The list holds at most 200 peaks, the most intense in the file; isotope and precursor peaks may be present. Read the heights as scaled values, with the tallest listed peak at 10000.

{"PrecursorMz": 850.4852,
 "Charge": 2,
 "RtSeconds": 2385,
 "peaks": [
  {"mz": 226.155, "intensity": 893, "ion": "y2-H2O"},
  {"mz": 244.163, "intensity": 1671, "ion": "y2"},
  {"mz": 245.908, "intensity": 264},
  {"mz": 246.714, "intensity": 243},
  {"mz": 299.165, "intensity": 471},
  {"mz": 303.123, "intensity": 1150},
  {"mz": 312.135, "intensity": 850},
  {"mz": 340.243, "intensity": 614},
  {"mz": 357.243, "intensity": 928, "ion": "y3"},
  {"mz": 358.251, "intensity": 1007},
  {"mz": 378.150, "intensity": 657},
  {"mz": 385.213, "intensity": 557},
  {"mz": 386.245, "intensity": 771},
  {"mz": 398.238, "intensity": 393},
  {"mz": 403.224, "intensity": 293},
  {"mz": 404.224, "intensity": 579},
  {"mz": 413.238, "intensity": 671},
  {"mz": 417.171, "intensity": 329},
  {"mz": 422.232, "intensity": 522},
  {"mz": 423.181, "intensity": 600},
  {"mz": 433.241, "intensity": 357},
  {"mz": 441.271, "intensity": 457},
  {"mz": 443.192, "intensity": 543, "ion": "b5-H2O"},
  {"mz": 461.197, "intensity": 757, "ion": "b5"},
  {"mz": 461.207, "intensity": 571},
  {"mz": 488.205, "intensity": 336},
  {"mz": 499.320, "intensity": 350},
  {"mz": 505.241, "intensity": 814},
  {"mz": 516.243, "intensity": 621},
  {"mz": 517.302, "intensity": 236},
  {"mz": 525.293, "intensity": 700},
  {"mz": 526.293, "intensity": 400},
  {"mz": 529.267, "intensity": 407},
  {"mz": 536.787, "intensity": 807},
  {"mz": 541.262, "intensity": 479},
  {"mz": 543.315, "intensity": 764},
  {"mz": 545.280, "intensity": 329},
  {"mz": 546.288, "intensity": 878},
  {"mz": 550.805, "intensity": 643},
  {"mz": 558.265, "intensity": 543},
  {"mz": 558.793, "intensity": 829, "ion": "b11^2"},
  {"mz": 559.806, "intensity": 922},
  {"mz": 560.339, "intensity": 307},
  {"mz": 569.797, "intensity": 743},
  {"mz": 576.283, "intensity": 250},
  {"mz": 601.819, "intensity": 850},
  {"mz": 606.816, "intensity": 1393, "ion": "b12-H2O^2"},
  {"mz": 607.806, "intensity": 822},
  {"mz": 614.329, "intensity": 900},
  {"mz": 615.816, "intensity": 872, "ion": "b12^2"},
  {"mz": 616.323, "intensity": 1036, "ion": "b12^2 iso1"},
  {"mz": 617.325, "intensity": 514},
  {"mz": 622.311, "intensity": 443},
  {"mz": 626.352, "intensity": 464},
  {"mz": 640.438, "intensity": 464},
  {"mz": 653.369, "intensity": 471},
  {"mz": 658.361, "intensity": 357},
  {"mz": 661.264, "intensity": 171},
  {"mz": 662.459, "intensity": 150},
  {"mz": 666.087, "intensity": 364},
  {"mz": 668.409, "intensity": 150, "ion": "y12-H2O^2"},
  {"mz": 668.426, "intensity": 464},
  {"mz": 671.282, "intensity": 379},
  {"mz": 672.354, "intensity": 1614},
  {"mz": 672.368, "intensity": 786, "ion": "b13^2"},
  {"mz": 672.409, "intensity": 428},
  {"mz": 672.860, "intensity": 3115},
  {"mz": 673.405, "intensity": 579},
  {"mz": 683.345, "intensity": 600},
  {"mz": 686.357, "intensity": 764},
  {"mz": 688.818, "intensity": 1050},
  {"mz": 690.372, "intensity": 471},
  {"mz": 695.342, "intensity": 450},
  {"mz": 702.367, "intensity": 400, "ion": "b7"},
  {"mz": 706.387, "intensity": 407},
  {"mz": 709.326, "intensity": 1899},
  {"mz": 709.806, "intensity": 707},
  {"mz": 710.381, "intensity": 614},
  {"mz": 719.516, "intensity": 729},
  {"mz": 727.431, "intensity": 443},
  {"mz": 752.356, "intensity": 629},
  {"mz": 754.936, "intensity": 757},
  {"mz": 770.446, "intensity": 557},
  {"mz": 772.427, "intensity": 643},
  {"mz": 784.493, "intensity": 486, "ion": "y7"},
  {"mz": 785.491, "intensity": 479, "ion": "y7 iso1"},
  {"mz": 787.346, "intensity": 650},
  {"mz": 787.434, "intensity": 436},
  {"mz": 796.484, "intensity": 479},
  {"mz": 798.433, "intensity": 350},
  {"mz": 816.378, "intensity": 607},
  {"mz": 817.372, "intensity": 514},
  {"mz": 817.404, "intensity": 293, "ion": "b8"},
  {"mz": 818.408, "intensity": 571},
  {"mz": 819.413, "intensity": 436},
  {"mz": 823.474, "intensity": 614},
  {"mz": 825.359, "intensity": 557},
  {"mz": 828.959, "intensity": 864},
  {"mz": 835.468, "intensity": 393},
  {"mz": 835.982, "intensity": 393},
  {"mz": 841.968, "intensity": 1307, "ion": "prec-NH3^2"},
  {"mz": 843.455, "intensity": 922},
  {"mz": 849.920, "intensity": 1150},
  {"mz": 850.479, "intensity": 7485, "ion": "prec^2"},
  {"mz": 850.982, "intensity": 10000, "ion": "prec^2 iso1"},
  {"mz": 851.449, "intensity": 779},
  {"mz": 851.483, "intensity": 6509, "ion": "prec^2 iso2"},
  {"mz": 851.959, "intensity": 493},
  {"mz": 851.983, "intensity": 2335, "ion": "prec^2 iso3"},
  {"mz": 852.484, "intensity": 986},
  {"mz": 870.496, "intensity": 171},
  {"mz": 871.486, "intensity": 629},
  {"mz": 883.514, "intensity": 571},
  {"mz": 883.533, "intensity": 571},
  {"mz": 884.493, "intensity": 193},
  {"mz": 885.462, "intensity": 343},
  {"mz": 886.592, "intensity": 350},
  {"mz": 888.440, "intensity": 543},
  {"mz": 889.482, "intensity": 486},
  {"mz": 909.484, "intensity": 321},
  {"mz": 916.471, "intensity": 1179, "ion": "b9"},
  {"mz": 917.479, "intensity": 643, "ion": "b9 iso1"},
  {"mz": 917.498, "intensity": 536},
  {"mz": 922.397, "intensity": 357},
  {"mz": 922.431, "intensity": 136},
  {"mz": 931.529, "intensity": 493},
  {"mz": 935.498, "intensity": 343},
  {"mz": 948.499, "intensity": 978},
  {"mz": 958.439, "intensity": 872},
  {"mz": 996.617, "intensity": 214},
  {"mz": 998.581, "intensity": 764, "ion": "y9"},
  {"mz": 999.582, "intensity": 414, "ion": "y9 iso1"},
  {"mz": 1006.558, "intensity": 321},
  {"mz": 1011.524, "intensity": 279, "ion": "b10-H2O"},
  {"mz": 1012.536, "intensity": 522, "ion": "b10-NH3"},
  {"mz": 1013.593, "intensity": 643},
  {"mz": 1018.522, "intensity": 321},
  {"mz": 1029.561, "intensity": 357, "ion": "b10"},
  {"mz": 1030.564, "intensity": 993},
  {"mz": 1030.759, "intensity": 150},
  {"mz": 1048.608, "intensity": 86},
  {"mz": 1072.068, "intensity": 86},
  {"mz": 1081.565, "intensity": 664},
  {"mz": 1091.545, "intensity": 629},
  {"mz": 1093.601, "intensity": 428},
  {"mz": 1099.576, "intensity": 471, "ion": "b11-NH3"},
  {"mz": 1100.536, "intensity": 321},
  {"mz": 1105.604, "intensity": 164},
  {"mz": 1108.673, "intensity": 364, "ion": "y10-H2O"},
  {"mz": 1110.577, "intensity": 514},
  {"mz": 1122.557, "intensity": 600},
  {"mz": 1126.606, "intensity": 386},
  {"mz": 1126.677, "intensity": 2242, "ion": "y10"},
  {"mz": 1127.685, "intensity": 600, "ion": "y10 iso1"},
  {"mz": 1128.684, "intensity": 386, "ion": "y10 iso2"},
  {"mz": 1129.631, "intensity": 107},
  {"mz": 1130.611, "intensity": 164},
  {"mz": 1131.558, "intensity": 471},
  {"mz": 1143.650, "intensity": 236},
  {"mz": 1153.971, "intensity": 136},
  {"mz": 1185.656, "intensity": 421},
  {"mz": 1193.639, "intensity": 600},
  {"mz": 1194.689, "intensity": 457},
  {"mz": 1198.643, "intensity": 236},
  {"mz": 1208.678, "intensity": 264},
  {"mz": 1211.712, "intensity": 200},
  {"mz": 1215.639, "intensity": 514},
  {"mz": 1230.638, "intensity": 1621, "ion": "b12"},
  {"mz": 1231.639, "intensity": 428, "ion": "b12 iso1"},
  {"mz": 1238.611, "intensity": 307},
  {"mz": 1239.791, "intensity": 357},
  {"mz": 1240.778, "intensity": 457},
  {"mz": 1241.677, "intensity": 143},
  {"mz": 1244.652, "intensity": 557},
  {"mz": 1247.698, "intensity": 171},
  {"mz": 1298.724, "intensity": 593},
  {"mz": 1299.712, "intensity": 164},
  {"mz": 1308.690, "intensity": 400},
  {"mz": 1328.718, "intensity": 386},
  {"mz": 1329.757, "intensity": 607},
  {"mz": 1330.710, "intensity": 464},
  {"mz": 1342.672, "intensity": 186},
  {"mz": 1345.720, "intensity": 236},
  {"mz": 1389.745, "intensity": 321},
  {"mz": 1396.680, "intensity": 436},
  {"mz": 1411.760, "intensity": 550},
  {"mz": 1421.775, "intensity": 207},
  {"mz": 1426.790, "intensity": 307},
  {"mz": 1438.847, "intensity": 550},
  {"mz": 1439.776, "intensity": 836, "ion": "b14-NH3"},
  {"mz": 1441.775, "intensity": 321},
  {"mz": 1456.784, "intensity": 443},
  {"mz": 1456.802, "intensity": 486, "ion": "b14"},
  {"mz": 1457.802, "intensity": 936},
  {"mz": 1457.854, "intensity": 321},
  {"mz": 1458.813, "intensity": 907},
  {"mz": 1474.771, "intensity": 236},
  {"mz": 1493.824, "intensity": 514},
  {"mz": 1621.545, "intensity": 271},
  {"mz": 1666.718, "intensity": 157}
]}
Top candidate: ASSTNLKDVLSNLIPK, 98%
Calculated monoisotopic mass: 1698.9516 Da; Error: +2.5 ppm; Intensity explained: 37%; Protein: Citrate synthase, mitochondrial (Cs, Q9CZU6); Termini: one end was not made by the enzyme; Residues the ladder does not order: A1-N5, P15-K16

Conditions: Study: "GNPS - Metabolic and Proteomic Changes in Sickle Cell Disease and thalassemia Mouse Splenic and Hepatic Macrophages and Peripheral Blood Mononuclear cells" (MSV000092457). The sample was taken from Mus musculus. Conditions of this sample: material: spleen macrophages; health: beta-thalassemia; genotype: Hbbth3/+ (heterozygous beta1/beta2 globin deletion). enzyme=trypsin. Data were collected on timsTOF Pro 2.